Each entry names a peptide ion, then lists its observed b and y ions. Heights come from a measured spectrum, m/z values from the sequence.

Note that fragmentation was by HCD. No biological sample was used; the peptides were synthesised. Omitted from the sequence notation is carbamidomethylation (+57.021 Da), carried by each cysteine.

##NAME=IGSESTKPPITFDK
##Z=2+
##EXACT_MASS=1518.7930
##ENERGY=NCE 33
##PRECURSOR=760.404
147.113 0.14 y1 | 171.113 0.09 b2 | 258.145 0.08 b3 | 262.140 0.21 y2 | 387.187 0.06 b4 | 409.208 0.11 y3 | 474.219 0.02 b5 | 510.256 0.16 y4 | 556.303 0.04 b11++ | 567.314 0.04 y10++
575.267 0.02 b6 | 623.340 0.03 y5 | 631.835 0.03 y11++ | 675.351 0.09 y12++ | 703.362 0.11 b7 | 703.862 0.23 y13++ | 720.393 0.10 y6 | 817.445 1.00 y7 | 897.468 0.02 b9 | 945.540 0.11 y8
1010.552 0.04 b10 | 1046.588 0.08 y9 | 1111.599 0.02 b11 | 1133.620 0.12 y10 | 1262.663 0.02 y11 | 1349.695 0.02 y12 | 1373.695 0.03 b13 | 1406.716 0.02 y13
END

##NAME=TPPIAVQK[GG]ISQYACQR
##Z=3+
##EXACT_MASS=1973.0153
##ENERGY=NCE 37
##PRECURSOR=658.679
175.119 0.16 y1 | 199.108 0.23 b2 | 296.160 0.05 b3 | 303.178 0.07 y2 | 463.208 0.14 y3 | 534.245 0.25 y4 | 579.350 0.06 b6 | 697.309 0.45 y5 | 825.367 0.21 y6 | 912.399 1.00 y7
1025.483 0.35 y8 | 1267.621 0.15 y9 | 1395.680 0.16 y10 | 1494.748 0.05 y11 | 1565.785 0.04 y12
END

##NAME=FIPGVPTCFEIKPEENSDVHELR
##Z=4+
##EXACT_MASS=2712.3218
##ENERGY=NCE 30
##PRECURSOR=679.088
175.119 0.04 y1 | 261.160 0.14 b2 | 277.656 0.06 y4++ | 288.203 0.07 y2 | 327.190 0.12 y5++ | 417.246 0.05 y3 | 442.209 0.02 y11+++ | 484.907 0.02 y12+++ | 485.241 0.02 y8++ | 554.305 0.08 y4
653.373 0.06 y5 | 662.810 0.26 y11++ | 667.983 0.04 y16+++ | 701.665 0.04 y17+++ | 726.857 0.07 y12++ | 734.016 1.00 y18+++ | 767.039 0.08 y19+++ | 768.400 0.04 y6 | 783.400 0.06 y13++ | 786.046 0.01 y20+++
818.397 0.26 y21+++ | 847.921 0.04 y14++ | 855.432 0.05 y7 | 872.433 0.01 b8 | 921.455 0.07 y15++ | 969.475 0.04 y8 | 1001.470 0.14 y16++ | 1051.994 0.06 y17++ | 1098.517 0.02 y9 | 1100.521 0.29 y18++
1178.566 0.04 y20++ | 1324.613 0.12 y11 | 1452.708 0.02 y12
END

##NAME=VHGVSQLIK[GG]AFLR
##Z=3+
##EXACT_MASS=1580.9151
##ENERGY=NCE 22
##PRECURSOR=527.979
175.119 0.18 y1 | 237.135 0.37 b2 | 288.203 0.10 y2 | 294.156 0.02 b3 | 304.661 0.05 b6++ | 361.203 0.25 b7++ | 374.727 0.35 y5++ | 393.224 0.04 b4 | 417.745 0.21 b8++ | 431.269 0.40 y6++
435.271 0.26 y3 | 480.257 0.02 b5 | 487.811 0.15 y7++ | 506.309 0.68 y4 | 538.814 0.36 b9++ | 551.840 0.03 y8++ | 574.333 0.14 b10++ | 595.356 0.09 y9++ | 608.315 0.32 b6 | 644.890 0.04 y10++
647.867 0.08 b11++ | 673.401 0.80 y11++ | 704.409 0.17 b12++ | 721.399 0.85 b7 | 741.931 0.03 y12++ | 748.446 1.00 y5 | 834.483 0.41 b8 | 861.531 0.24 y6 | 974.615 0.05 y7
END

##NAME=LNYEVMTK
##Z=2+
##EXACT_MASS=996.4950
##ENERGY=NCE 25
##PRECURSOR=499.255
147.113 0.13 y1 | 228.134 0.44 b2 | 248.160 0.14 y2 | 379.201 0.18 y3 | 385.691 0.06 y6++ | 442.713 0.05 y7++ | 478.269 0.28 y4 | 607.312 0.24 y5 | 770.375 1.00 y6 | 851.397 0.02 b7
884.418 0.48 y7
END

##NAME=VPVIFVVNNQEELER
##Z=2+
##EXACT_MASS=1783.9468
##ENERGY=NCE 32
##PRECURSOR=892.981
175.119 0.13 y1 | 197.128 0.74 b2 | 296.197 0.47 b3 | 304.162 0.03 y2 | 409.281 0.26 b4 | 417.246 0.07 y3 | 546.288 0.03 y4 | 556.349 0.35 b5 | 655.418 0.15 b6 | 675.331 0.04 y5
803.389 0.09 y6 | 917.432 0.21 y7 | 1031.475 0.56 y8 | 1130.544 0.84 y9 | 1229.612 0.65 y10 | 1376.680 1.00 y11 | 1489.765 0.42 y12 | 1588.833 0.17 y13
END

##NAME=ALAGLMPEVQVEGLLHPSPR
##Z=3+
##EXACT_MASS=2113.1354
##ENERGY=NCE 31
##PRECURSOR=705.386
175.119 0.03 y1 | 185.128 0.34 b2 | 256.166 0.06 b3 | 272.172 0.04 y2 | 297.161 0.01 y5++ | 313.187 0.24 b4 | 359.204 0.03 y3 | 426.271 0.14 b5 | 456.257 0.52 y4 | 552.812 0.02 y10++
557.312 0.07 b6 | 593.315 0.24 y5 | 616.841 0.05 y11++ | 666.375 0.15 y12++ | 730.896 0.06 y13++ | 779.423 1.00 y14++ | 819.484 0.03 y7 | 844.943 0.35 y15++ | 876.505 0.20 y8 | 901.485 0.02 y16++
929.996 0.08 y17++ | 965.514 0.14 y18++ | 1005.548 0.23 y9 | 1104.616 0.18 y10 | 1232.675 0.14 y11 | 1331.743 0.06 y12 | 1460.786 0.03 y13 | 1557.838 0.09 y14
END

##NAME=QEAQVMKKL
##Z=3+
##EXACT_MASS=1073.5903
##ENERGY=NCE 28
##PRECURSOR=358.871
132.102 0.31 y1 | 258.108 0.06 b2 | 260.170 0.10 y4++ | 260.197 1.00 y2 | 309.704 0.31 y5++ | 329.146 0.31 b3 | 373.733 0.16 y6++ | 388.292 0.72 y3 | 409.252 0.88 y7++ | 457.204 0.06 b4
472.255 0.62 b8++ | 473.773 0.13 y8++ | 519.332 0.87 y4 | 618.401 0.69 y5 | 746.459 0.05 y6
END

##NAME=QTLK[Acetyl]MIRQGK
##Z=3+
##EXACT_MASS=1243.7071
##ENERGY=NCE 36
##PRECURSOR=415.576
147.113 0.34 y1 | 204.134 0.11 y2 | 301.193 0.08 y5++ | 332.193 0.04 y3 | 366.713 0.34 y6++ | 451.766 0.64 y7++ | 488.294 0.49 y4 | 508.308 0.11 y8++ | 549.808 0.13 b9++ | 601.378 0.75 y5
732.419 1.00 y6 | 902.524 0.29 y7
END

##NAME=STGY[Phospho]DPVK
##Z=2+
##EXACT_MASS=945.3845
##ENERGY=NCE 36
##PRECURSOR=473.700
147.113 0.38 y1 | 189.087 0.21 b2 | 246.181 0.11 y2 | 343.234 1.00 y3 | 379.660 0.02 y6++ | 430.184 0.03 y7++ | 458.261 0.12 y4 | 489.138 0.02 b4 | 604.165 0.02 b5 | 701.291 0.13 y5
758.312 0.84 y6 | 859.360 0.08 y7
END

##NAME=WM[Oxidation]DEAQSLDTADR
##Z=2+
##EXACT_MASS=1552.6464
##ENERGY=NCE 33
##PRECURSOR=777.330
175.119 0.40 y1 | 290.146 0.09 y2 | 334.122 0.30 b2 | 361.183 0.13 y3 | 449.149 0.10 b3 | 462.231 0.65 y4 | 577.258 0.38 y5 | 649.229 0.05 b5 | 684.291 0.01 y12++ | 690.342 0.27 y6
777.374 0.94 y7 | 905.432 0.50 y8 | 976.469 0.76 y9 | 1105.512 0.31 y10 | 1220.539 1.00 y11 | 1367.574 0.13 y12
END

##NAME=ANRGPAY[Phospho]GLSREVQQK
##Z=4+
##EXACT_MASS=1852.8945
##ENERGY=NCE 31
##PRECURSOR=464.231
147.113 0.46 y1 | 171.598 0.04 b3++ | 275.171 0.08 y2 | 342.188 0.09 b3 | 399.210 0.46 b4 | 403.230 0.04 y3 | 437.741 0.16 y7++ | 485.905 0.13 y12+++ | 496.263 0.09 b5 | 522.793 0.89 y9++
534.237 0.05 b10++ | 556.945 0.47 y14+++ | 567.300 0.30 b6 | 594.960 1.00 y15+++ | 644.308 0.73 y10++ | 679.827 0.47 y11++
END

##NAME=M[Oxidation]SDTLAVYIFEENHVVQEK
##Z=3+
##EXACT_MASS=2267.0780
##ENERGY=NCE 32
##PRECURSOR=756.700
147.113 0.31 y1 | 235.075 0.73 b2 | 276.155 0.28 y2 | 350.102 0.43 b3 | 404.214 0.35 y3 | 427.230 0.06 y7++ | 451.149 0.37 b4 | 503.282 0.61 y4 | 556.273 0.10 y9++ | 602.351 0.30 y5
629.807 0.58 y10++ | 635.271 0.16 b6 | 686.349 0.37 y11++ | 734.339 0.07 b7 | 739.410 0.30 y6 | 767.880 0.80 y12++ | 817.415 0.46 y13++ | 852.933 0.57 y14++ | 853.453 1.00 y7 | 897.402 0.07 b8
909.475 0.17 y15++ | 982.495 0.43 y8 | 1017.513 0.20 y17++ | 1111.538 0.52 y9 | 1258.606 0.89 y10 | 1371.690 0.24 y11 | 1534.754 0.20 y12
END